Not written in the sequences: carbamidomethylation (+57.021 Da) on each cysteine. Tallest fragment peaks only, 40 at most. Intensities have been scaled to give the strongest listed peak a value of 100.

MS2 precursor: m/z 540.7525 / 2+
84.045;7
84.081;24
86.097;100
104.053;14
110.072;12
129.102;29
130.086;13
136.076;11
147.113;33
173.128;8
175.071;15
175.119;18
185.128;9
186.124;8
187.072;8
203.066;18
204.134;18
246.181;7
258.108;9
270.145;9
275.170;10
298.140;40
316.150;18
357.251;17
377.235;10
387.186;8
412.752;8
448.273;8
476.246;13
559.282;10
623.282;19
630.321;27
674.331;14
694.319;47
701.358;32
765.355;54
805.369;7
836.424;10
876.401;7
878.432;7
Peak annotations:
86.10 → Imm-L/I
765.36 → y(7)+
694.32 → y(6)+
298.14 → b(3)-H2O+
701.36 → y(7)-CH4SO+
630.32 → y(6)-CH4SO+
623.28 → y(5)+
203.07 → b(2)+
316.15 → b(3)+
175.12 → y(1)+
175.07 → a(2)+
104.05 → Imm-M
476.25 → y(4)+
559.28 → y(5)-CH4SO+
185.13 → internal LA
387.19 → b(4)+
878.43 → y(8)+
84.05 → Imm-E-H2O
First choice: DSLAAM[Oxidation]TAER
P(correct): 0.99
Modified residues: oxidation on M6; Calculated mass: 1079.4917 Da; Precursor mass error: -1.2 ppm; Intensity explained: 62%; Observed mass: 1079.490 Da
Probable co-eluting peptide: RATDVMMAGK [z=2] - y(1)+ 147.11, y(2)+ 204.13, y(3)+ 275.17, b(6)+ 674.33, b(7)+ 805.37, b(8)+ 876.40

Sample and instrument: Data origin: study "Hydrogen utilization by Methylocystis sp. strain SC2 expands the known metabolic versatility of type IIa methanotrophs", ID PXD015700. Sample from Methylocystis hydrogenophila. The sample: strain: SC2; material: cells. Cleaved with trypsin. The mass spectrometer was Q Exactive.